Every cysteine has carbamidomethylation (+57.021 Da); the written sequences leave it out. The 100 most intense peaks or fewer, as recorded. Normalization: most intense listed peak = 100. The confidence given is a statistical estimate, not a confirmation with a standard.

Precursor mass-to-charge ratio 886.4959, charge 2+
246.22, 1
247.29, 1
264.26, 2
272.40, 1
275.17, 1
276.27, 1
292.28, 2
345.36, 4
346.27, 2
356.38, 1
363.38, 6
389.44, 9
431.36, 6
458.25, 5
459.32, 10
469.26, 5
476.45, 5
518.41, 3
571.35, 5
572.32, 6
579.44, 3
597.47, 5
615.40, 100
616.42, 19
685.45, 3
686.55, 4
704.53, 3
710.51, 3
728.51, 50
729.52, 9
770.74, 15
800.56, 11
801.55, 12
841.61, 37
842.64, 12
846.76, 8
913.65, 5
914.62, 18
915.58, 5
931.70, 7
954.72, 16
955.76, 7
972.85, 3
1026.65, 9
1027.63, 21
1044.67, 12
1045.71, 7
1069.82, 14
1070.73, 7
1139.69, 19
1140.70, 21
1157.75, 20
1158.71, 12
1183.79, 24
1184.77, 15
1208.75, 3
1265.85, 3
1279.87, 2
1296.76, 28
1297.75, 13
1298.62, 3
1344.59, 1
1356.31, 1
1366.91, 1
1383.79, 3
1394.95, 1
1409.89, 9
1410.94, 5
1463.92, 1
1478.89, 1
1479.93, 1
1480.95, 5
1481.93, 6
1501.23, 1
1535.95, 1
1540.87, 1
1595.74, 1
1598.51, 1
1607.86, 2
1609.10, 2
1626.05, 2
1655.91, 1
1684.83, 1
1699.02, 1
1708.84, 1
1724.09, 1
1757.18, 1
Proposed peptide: QYAILNDILLPELEK, probability 99%
Bond coverage: 12 of 14; Precursor neutral mass: 1770.977 Da; Stretches of unproven order: Q1-Y2, E14-K15
Identified fragments:
615.40 → y5
728.51 → y6
841.61 → y7
1296.76 → y11
1183.79 → y10
1140.70 → b10-NH3
1027.63 → b9-NH3
1157.75 → b10
616.42 → y5 M+1
1139.69 → b10-H2O
914.62 → b8-NH3
954.72 → y8
1184.77 → y10 M+1
1069.82 → y9
1297.75 → y11 M+1
801.55 → b7-NH3
842.64 → y7 M+1
1044.67 → b9
1158.71 → b10 M+1
800.56 → b7-H2O
459.32 → b4-NH3
729.52 → y6 M+1
389.44 → y3
1409.89 → y12
1026.65 → b9-H2O
955.76 → y8 M+1
1070.73 → y9 M+1
931.70 → b8
1045.71 → b9 M+1
1481.93 → y13 M+1
363.38 → b3
572.32 → b5-NH3
1410.94 → y12 M+1
1480.95 → y13
458.25 → b4-H2O
913.65 → b8-H2O
476.45 → b4
915.58 → b8-NH3 M+1
597.47 → y5-H2O
571.35 → b5-H2O
686.55 → b6-NH3
345.36 → b3-H2O
518.41 → y4
1383.79 → b12
710.51 → y6-H2O
685.45 → b6-H2O
292.28 → b2
264.26 → a2
276.27 → y2
1478.89 → b13-H2O
275.17 → b2-NH3

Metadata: Enzymatic digestion was performed using trypsin. The data come from LTQ Orbitrap Velos. The fragment scans are low resolution (about ±0.5 m/z).